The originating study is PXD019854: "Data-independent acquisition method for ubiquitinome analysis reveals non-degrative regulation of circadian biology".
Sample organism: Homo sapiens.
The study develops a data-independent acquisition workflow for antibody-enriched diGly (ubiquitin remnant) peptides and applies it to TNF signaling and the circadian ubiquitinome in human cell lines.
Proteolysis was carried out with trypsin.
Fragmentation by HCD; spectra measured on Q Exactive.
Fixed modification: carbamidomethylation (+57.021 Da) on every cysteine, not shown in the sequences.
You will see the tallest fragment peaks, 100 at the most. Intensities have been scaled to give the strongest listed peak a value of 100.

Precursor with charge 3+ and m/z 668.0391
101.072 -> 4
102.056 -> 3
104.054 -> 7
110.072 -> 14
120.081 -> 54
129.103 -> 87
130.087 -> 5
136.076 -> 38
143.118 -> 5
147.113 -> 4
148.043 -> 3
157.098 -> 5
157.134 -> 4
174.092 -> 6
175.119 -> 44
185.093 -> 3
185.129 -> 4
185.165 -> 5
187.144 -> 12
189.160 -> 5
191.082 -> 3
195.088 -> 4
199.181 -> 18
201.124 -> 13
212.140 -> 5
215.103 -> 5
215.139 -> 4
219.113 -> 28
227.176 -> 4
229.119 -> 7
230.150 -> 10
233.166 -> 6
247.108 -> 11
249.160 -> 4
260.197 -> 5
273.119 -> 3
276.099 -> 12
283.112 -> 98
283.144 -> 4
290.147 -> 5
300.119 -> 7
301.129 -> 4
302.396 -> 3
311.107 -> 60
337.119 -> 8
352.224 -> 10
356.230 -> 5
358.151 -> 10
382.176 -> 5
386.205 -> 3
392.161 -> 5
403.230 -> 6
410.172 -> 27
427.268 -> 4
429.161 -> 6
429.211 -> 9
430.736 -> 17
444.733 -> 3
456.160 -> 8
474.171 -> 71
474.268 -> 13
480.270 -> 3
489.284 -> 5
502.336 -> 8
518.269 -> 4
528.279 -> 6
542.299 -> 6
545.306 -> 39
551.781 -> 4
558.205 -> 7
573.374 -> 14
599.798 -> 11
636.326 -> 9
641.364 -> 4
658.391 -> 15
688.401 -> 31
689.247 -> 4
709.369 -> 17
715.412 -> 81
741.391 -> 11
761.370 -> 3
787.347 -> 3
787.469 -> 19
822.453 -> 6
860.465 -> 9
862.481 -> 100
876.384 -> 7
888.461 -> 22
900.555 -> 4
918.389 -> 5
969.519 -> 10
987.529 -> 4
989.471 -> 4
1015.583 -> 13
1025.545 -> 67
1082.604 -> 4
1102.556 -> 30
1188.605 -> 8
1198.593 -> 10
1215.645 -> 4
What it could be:
* LIDRENFVDIVDAK(gg)LK, near certain
PTMs: a diglycine remnant of ubiquitin on K14
Monoisotopic mass: 2001.0895 Da
Precursor mass error: +3.0 ppm
Explained intensity: 27%
Protein's organism: Homo sapiens
Neutral mass: 2001.095 Da
Fragment matches:
m/z 147.11: y1
m/z 260.20: y2
m/z 502.34: y3
m/z 573.37: y4
m/z 688.40: y5
m/z 787.47: y6
m/z 900.56: y7
m/z 1015.58: y8
m/z 227.18: b2
m/z 741.39: b6
m/z 888.46: b7
m/z 444.73: b7 2+
m/z 987.53: b8
m/z 1102.56: b9
m/z 551.78: b9 2+
m/z 1215.65: b10
m/z 129.10: y1-H2O
m/z 130.09: y1-NH3
m/z 969.52: b8-H2O
m/z 199.18: a2
m/z 860.47: a7
m/z 427.27: internal-AK(gg)L
m/z 429.21: internal-DAK(gg)
m/z 528.28: internal-VDAK(gg)
m/z 542.30: internal-DAK(gg)L
m/z 102.06: E immonium
m/z 120.08: F immonium